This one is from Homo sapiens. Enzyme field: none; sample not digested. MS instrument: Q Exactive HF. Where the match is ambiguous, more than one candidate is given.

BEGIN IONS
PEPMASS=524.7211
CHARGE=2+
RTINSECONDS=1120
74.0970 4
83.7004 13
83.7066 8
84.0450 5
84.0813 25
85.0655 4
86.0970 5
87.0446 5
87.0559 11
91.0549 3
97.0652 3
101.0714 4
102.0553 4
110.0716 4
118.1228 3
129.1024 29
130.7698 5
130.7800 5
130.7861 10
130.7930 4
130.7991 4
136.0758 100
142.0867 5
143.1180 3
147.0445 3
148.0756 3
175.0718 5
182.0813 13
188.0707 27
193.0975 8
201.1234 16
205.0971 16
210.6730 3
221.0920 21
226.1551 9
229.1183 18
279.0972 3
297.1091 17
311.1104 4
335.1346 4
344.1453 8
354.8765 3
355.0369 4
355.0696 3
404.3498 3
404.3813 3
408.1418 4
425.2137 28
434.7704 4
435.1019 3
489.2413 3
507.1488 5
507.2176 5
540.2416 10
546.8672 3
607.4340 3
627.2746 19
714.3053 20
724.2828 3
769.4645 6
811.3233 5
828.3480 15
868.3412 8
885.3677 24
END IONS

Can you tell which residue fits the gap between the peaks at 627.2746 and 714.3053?
Observed 87.0307, residue mass 87.0320, matched to serine (S).

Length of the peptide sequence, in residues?
The peptide has 9 residues.

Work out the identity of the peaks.
y1+ 182.0813 | y3+ 425.2137 | y4+ 540.2416 | y5+ 627.2746 | y6+ 714.3053 | y7+ 828.3480 | y8+ 885.3677 | b2+ 221.0920 | b3+ 335.1346 | y7-NH3+ 811.3233 | y8-NH3+ 868.3412 | a2+ 193.0975 | int SS 175.0718 | imm N 87.0559 | imm Y 136.0758

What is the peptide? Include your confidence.
YGNSSDSRY (confidence 99%)

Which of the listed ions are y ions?
y1, y3, y4, y5, y6, y7 and y8.